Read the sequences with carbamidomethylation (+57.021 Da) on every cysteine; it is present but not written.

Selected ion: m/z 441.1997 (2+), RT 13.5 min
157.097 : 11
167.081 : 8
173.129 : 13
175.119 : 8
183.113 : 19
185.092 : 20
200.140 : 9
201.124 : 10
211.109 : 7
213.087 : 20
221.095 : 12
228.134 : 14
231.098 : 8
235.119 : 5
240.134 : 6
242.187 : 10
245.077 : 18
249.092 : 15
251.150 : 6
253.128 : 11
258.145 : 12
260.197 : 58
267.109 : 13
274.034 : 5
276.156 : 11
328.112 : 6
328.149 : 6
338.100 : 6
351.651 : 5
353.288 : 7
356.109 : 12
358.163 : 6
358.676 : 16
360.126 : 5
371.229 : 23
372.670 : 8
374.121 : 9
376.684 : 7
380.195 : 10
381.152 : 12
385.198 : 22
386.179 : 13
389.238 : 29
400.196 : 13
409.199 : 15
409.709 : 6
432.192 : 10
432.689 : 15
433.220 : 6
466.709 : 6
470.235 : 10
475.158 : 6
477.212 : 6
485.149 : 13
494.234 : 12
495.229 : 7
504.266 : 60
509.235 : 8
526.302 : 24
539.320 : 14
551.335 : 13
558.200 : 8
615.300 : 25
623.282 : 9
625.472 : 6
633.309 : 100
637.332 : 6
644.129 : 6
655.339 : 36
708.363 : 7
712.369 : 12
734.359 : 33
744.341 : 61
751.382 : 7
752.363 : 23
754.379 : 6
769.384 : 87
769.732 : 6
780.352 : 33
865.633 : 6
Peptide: M(+15.99)TEDELK
Conf.: 0.99
Calculated mass: 880.3848 Da | Precursor error: +0.1 ppm | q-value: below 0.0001 | Protein match: DNA-directed RNA polymerase subunit alpha (rpoA, O66483) | Species: Aquifex aeolicus
Interpreted peaks: 260.197 y2, 389.238 y3, 504.266 y4, 633.309 y5, 734.359 y6, 249.092 b2, 242.187 y2-H2O, 371.229 y3-H2O, 615.300 y5-H2O, 358.676 y6-H2O++, 185.092 b2-CH4SO, 360.126 b3-H2O, 221.095 a2, 409.199 precursor-CH4SO++, 432.192 precursor-H2O++, 432.689 precursor-NH3++, 356.109 int. EDE-H2O, 358.163 int. DEL, 374.121 int. EDE
Probable co-eluting peptide: LNEHLEK (2+), giving 228.134 b2, 276.156 y2, 494.234 b4, 526.302 y4, 655.339 y5, 769.384 y6

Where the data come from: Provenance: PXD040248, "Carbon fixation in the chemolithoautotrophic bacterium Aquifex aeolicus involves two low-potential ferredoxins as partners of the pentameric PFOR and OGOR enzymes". Sample organism: Aquifex aeolicus. Sample details: strain: VF5; material: cells; medium: SME mineral medium with thiosulfate under H2/CO2; time: late exponential phase; extract: total protein extract (5% SDS), S-Trap digestion. Protease for the digest: trypsin. Tandem mass spectra were obtained on Q Exactive by means of HCD fragmentation.